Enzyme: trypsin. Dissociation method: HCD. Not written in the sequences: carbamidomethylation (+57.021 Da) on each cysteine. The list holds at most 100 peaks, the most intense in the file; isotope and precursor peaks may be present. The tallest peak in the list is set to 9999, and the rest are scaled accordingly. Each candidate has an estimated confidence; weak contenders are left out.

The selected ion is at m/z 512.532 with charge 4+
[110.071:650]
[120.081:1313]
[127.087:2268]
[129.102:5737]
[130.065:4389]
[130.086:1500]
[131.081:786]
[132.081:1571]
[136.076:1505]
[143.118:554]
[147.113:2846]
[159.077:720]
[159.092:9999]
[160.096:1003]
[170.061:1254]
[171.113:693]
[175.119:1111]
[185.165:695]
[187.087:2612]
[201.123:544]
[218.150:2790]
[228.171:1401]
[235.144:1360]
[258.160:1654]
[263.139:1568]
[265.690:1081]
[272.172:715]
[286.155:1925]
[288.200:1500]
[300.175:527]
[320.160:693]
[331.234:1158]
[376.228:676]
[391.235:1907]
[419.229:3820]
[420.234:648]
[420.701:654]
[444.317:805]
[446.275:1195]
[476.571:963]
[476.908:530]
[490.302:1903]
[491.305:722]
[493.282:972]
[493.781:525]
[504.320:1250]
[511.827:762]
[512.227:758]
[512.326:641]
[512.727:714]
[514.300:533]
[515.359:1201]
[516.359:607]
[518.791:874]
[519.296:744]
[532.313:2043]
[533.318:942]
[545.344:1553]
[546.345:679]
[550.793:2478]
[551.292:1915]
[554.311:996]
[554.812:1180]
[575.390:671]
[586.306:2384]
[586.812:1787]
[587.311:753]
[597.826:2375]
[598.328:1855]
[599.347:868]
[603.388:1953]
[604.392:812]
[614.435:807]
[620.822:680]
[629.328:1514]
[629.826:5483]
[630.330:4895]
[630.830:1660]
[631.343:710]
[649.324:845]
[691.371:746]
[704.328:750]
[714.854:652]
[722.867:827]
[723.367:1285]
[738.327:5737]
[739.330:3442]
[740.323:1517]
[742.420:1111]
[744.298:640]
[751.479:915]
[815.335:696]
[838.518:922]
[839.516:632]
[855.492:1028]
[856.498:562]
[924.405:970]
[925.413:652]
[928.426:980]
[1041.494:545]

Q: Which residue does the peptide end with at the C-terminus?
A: Lysine, K.

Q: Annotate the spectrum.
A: imm. W 159.092; y1-18 129.102; y12(2+) 629.826; y12(2+) M+1 630.330; y1 147.113; y2 218.150; y10(2+) 550.793; y11(2+) 586.306; y12-64(2+) 597.826; b5 603.388; y10(2+) M+1 551.292; b3 391.235; b4 490.302; y12-64(2+) M+1 598.328; y11(2+) M+1 586.812; y12(2+) M+2 630.830; imm. Y 136.076; y1-17 130.086; b2 228.171; y13(2+) M+1 723.367; int KYVI 504.320; y5 515.359; y11-64(2+) M+1 554.812; y3 331.234; imm. W M+1 160.096; y11-64(2+) 554.311; y9(2+) 493.282; y8 838.518; y7 751.479; y10-64(2+) 518.791; y13(2+) 722.867; b5 M+1 604.392; y4 444.317; y11(2+) M+2 587.311; y10-64(2+) M+1 519.296; b4 M+1 491.305; y12-18(2+) 620.822; a5 575.390; imm. H 110.071; y8 M+1 839.516; y5 M+1 516.359; y2-17 201.123; y9(2+) M+1 493.781

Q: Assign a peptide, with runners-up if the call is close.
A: VKYVIWSADM[+15.9949]SHVALLAK 0.99

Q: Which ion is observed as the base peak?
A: Peak m/z 159.092 -> imm. W: the immonium ion of tryptophan.

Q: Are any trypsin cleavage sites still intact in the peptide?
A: Yes: after K2 (1 in all).